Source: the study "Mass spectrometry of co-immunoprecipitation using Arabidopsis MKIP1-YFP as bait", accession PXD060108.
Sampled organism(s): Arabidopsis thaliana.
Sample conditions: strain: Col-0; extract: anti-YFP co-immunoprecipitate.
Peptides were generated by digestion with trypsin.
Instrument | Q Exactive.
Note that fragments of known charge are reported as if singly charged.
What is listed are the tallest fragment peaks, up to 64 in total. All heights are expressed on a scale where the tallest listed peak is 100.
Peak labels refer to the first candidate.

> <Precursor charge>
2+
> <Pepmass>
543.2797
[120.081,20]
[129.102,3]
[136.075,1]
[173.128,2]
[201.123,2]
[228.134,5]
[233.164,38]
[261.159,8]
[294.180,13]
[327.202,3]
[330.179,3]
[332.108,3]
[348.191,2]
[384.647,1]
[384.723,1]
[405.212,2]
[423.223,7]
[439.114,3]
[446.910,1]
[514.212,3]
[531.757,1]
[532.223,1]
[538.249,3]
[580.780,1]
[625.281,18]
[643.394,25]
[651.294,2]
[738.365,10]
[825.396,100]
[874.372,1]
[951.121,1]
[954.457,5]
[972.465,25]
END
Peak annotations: y2 +FK at 294.18, y3 +E at 423.22, y4 +D at 538.25, y5 +S at 625.28, y6 +L at 738.37, y7 +S at 825.40, y8 +F at 972.47, b2 +LF at 261.16, b3 +S at 348.19, y1-H2O at 129.10, y3-H2O at 405.21, y8-H2O at 954.46, b3-H2O at 330.18, a2 at 233.16, SL-CO internal at 173.13, SL internal at 201.12, SDE internal at 332.11, imm. F at 120.08
Candidates:
1. LFSLSDEFK 0.99
Elemental formula: C51H76N10O16
Mass error: +0.7 ppm
Bonds covered: 7 of 8
Precursor neutral mass: 1084.545 Da
Order not fixed by the main ion series: F8-K9